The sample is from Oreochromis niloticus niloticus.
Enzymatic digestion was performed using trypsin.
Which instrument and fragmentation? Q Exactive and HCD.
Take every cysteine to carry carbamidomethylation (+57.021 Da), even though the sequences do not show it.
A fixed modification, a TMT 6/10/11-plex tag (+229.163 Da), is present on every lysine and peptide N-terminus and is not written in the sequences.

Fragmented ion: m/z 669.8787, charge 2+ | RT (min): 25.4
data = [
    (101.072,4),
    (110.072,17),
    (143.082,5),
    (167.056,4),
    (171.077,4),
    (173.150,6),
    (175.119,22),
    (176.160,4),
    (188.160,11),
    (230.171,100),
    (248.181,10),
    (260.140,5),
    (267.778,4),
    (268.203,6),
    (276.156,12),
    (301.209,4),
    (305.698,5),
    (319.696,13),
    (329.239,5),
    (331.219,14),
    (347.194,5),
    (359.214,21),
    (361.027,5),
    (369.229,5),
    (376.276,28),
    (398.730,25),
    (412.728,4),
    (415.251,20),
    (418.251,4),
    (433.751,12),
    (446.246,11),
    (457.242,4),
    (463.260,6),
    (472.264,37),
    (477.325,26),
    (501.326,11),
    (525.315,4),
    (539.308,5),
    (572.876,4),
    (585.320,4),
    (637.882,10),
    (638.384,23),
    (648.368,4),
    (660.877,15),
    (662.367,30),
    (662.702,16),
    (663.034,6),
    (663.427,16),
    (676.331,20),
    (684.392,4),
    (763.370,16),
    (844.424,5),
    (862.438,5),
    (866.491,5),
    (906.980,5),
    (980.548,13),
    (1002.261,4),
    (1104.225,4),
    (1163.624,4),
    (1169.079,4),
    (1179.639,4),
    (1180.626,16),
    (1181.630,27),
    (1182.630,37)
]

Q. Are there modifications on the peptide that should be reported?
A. No reportable modification.

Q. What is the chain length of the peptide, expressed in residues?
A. Residue count: 8.

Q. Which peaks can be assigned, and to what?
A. 376.276 [y1 +K], 477.325 [y2 +T], 663.427 [y4 +SV], 980.548 [y7 +STE], 359.214 [b1 +E], 446.246 [b2 +S], 676.331 [b4 +TE], 763.370 [b5 +S], 862.438 [b6 +V], 844.424 [b6-H2O], 331.219 [a1], 418.251 [a2], 660.877 [p-H2O++], 230.171 [tag ion]

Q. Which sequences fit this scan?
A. ESTESVTK (confidence 99%)

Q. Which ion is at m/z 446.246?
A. m/z 446.246 is labelled b2, which refers to the first 2 residues (ES), charge 1+.